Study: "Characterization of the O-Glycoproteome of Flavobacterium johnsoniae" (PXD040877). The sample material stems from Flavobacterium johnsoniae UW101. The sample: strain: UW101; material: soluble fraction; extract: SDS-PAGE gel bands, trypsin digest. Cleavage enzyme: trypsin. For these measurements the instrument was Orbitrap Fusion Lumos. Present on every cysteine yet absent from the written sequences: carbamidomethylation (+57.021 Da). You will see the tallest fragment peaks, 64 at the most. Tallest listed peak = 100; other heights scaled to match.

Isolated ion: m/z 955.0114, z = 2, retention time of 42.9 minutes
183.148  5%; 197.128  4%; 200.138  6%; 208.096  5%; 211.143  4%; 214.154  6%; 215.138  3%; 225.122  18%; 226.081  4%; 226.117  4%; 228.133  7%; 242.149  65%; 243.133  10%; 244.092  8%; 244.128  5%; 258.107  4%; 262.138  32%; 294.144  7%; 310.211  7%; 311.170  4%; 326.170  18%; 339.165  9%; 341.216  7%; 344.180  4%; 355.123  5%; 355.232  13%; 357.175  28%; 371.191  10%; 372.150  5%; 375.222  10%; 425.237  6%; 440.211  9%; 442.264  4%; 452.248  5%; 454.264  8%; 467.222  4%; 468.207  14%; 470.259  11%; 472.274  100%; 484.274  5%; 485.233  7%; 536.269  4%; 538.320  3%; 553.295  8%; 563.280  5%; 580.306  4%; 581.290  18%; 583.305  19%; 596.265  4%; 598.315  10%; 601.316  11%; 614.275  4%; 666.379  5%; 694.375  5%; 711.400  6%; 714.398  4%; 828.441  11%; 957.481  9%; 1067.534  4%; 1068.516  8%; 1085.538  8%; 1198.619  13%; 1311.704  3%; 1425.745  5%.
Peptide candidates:
1. LQLENLLQENIEPLDK | 99%
PTMs: none
Formula: C84H141N21O29
Calculated monoisotopic mass: 1908.0204 Da
Explained intensity: 83%
Bond coverage: 13 of 15
Observed mass: 1908.008 Da
Fragment matches:
y2 262.138
y3 375.222
y4 472.274
y5 601.316
y6 714.398
y7 828.441
y8 957.481
y9 1085.538
y10 1198.619
y11 1311.704
y12 1425.745
b2 242.149
b3 355.232
b4 484.274
b5 598.315
b6 711.400
y2-H2O 244.128
y4-H2O 454.264
y5-H2O 583.305
y9-H2O 1067.534
y9-NH3 1068.516
b2-NH3 225.122
b5-H2O 580.306
b5-NH3 581.290
b6-NH3 694.375
a2 214.154
int. PL-CO 183.148
int. NL-CO 200.138
int. PL 211.143
int. LE-CO 215.138
int. EN-H2O 226.081
int. NL 228.133
int. LE 243.133
int. EN 244.092
int. QE 258.107
int. PLD 326.170
int. LEN-H2O 339.165
int. NLL 341.216
int. LEN 357.175
int. QLE 371.191
int. QEN 372.150
int. LENL 470.259
int. QLEN 485.233